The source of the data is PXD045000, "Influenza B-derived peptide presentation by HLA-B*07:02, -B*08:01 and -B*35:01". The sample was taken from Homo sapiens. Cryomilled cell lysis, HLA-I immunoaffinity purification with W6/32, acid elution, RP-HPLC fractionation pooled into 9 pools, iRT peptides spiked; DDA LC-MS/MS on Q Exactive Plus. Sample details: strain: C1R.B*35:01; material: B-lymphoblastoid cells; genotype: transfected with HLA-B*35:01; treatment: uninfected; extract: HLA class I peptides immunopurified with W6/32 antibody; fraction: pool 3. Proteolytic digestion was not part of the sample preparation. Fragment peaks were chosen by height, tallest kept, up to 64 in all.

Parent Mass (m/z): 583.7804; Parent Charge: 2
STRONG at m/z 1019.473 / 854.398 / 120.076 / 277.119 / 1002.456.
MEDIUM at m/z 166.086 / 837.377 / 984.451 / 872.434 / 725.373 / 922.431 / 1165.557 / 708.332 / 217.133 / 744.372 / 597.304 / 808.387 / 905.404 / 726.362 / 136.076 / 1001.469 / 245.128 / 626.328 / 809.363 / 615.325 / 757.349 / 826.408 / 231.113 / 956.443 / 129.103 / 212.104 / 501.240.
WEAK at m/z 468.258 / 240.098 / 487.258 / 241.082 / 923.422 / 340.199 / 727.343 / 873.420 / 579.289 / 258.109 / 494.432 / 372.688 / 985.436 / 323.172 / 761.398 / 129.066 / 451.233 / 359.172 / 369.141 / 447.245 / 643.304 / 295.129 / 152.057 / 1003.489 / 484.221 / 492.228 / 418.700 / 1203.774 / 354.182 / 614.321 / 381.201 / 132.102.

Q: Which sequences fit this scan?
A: FPNKQEQEF (firm)

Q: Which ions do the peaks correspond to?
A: y1 166.09, y2 295.13, y6 808.39, y7 922.43, y8 1019.47, b2 245.13, b3 359.17, b5 615.33, b6 744.37, b6²⁺ 372.69, b7 872.43, b8 1001.47, b8²⁺ 501.24, y2-H2O 277.12, y7-NH3 905.40, y8-NH3 1002.46, b6-H2O 726.36, b6-NH3 727.34, b8-NH3 984.45, b8-H2O²⁺ 492.23, a2 217.13, internal PN 212.10, internal QE-H2O 240.10, internal QE 258.11, internal PNK 340.20, internal PNKQ 468.26, internal PNKQE 597.30